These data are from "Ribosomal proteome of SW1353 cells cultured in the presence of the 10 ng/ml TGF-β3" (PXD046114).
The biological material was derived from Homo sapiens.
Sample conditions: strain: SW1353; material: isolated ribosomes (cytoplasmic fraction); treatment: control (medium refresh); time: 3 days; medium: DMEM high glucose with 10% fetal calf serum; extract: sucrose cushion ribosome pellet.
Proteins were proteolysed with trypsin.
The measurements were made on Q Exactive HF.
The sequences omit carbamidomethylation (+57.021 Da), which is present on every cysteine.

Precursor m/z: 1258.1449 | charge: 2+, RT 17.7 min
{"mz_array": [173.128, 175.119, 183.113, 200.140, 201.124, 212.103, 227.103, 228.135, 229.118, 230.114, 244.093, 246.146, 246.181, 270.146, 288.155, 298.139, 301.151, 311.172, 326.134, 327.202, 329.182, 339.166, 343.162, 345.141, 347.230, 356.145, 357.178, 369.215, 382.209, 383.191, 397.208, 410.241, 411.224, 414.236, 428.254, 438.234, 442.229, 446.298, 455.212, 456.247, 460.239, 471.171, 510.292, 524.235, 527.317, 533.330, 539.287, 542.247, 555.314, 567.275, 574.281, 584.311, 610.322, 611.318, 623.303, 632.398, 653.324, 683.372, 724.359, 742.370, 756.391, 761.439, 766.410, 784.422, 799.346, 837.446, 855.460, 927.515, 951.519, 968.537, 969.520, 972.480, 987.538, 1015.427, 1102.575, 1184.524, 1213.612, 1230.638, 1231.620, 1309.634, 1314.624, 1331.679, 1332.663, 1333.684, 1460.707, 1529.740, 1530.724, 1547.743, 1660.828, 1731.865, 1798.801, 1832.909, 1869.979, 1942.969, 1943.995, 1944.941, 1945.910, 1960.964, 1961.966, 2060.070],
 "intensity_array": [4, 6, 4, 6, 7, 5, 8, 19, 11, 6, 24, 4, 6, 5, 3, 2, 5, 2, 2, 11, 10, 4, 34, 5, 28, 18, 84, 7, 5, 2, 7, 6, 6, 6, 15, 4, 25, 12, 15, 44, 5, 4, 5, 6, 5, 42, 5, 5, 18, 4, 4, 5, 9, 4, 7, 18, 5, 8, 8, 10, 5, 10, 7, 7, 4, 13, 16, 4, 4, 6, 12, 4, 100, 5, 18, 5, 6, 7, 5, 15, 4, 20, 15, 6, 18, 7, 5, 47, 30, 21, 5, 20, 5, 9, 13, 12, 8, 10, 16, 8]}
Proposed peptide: IDQVVQTALSETQDPEEVSVTVK
Confidence: confident, 99%
Lower-ranked matches: none found
PTMs: none
Error: +2.0 ppm
Explained intensity: 77%
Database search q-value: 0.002
Taxon: Homo sapiens
Residues the ladder does not order: I1-D2, T12-Q13, P15-E16, V22-K23
Identified fragments: 200.140 is internal-QV-CO, 201.124 is a2, 212.103 is internal-QT-H2O, 227.103 is internal-PE, 228.135 is internal-QV, 229.118 is b2, 230.114 is internal-QT, 244.093 is internal-DQ, 246.181 is y2, 270.146 is internal-SVT-H2O, 288.155 is internal-SVT, 301.151 is internal-QTA, 327.202 is internal-QVV, 329.182 is a3, 339.166 is b3-H2O, 343.162 is internal-DQV, 345.141 is internal-TQD, 347.230 is y3, 356.145 is internal-PEE, 357.178 is b3, 414.236 is internal-QTAL, 428.254 is a4, 438.234 is b4-H2O, 442.229 is internal-DQVV, 446.298 is y4, 455.212 is internal-PEEV, 456.247 is b4, 471.171 is internal-DPEE, 527.317 is a5, 533.330 is y5, 542.247 is internal-PEEVS, 555.314 is b5, 632.398 is y6, 683.372 is b6, 761.439 is y7, 766.410 is b7-H2O, 784.422 is b7, 837.446 is b8-H2O, 855.460 is b8, 951.519 is b9-NH3, 968.537 is b9, 969.520 is y9-H2O, 972.480 is y18-NH3²⁺, 987.538 is y9, 1102.575 is y10, 1331.679 is y12, 1460.707 is y13, 1529.740 is y14-H2O, 1530.724 is y14-NH3, 1547.743 is y14, 1660.828 is y15, 1731.865 is y16, 1832.909 is y17, 1942.969 is y18-H2O, 1960.964 is y18, 1961.966 is y18 iso1